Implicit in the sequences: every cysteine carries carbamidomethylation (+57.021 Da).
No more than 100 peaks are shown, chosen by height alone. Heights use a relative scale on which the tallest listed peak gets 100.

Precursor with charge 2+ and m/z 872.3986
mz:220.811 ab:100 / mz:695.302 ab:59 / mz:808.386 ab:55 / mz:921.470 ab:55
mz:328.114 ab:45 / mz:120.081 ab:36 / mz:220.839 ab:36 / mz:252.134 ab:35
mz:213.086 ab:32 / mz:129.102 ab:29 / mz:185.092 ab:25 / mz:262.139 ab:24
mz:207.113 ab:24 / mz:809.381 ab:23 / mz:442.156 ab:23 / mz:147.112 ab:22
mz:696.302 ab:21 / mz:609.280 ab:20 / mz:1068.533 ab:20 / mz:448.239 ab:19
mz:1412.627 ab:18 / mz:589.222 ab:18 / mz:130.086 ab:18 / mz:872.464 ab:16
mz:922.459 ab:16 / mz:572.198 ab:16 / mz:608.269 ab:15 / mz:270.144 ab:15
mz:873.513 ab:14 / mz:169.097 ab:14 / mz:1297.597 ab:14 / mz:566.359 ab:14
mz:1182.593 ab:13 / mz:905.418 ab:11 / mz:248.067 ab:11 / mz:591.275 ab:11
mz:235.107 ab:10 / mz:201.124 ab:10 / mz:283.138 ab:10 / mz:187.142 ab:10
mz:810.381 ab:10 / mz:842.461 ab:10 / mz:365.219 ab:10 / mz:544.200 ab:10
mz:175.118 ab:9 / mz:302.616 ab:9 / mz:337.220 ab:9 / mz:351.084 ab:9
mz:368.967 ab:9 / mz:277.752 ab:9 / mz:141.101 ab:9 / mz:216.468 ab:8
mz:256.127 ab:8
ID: FSPDDNFLLSCSVDK (99%)
Modified residues: only the fixed ones
Molecular formula: C76H114N18O27S
Precursor error: +0.3 ppm
Explained intensity: 56%
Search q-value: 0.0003
Species: Plasmodium falciparum
Neutral mass: 1742.783 Da
Order taken from the database: F1-S2, S12-V13
Matched peaks:
147.112  y1
262.139  y2
448.239  y4
608.269  y5
695.302  y6
808.386  y7
921.470  y8
1068.533  y9
1182.593  y10
1297.597  y11
1412.627  y12
235.107  b2
129.102  y1-H2O
130.086  y1-NH3
544.200  b5-H2O
207.113  a2
185.092  internal SP
201.124  internal LS
213.086  internal PD
328.114  internal PDD
442.156  internal PDDN
589.222  internal PDDNF
120.081  imm(F)
696.302  y6 13C

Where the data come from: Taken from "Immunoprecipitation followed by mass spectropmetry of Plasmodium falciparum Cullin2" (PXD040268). The sample was taken from Plasmodium falciparum 3D7. Sample details: material: asexual blood-stage parasites (saponin-isolated); genotype: PfCullin-2-cDDHA knock-in (HA-tagged); treatment: bait PfCullin-2-HA; extract: anti-HA immunoprecipitate. Peptides were produced with trypsin as the protease. For these measurements the instrument was Q Exactive HF and fragmentation was done by HCD.